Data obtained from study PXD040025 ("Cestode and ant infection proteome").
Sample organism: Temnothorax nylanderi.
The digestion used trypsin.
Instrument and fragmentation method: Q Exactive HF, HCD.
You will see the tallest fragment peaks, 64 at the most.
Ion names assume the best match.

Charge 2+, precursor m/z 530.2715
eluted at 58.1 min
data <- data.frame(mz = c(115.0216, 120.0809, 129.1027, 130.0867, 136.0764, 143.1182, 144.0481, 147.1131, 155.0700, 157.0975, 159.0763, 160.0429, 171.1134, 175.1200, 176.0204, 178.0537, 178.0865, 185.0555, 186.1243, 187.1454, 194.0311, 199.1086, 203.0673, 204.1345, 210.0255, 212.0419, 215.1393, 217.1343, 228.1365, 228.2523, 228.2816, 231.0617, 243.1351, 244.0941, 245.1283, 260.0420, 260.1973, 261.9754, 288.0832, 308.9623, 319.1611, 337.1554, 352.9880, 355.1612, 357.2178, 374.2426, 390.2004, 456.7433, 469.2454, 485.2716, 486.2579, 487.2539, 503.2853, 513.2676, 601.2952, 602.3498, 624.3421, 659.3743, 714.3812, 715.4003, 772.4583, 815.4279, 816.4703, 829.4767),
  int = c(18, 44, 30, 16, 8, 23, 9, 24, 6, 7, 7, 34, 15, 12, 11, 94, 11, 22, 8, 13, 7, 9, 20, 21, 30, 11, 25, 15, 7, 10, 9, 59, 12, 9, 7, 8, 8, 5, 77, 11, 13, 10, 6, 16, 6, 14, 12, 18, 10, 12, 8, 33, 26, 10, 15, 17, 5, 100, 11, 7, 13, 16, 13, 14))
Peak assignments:
147.1131: y1 +K
260.1973: y2 +L
374.2426: y3 +N
503.2853: y4 +E
602.3498: y5 +V
659.3743: y6 +G
772.4583: y7 +L
829.4767: y8 +G
231.0617: b2 +DD
288.0832: b3 +G
129.1027: y1-H2O
130.0867: y1-NH3
357.2178: y3-NH3
485.2716: y4-H2O
486.2579: y4-NH3
203.0673: a2
228.1365: int(GLG)
Best match: DDGLGVENLK, 99%
PTMs: none
Formula: C44H74N12O18
Calculated monoisotopic mass: 1058.5244 Da
Error: +3.8 ppm
Share of listed intensity explained: 38%
Neutral mass: 1058.528 Da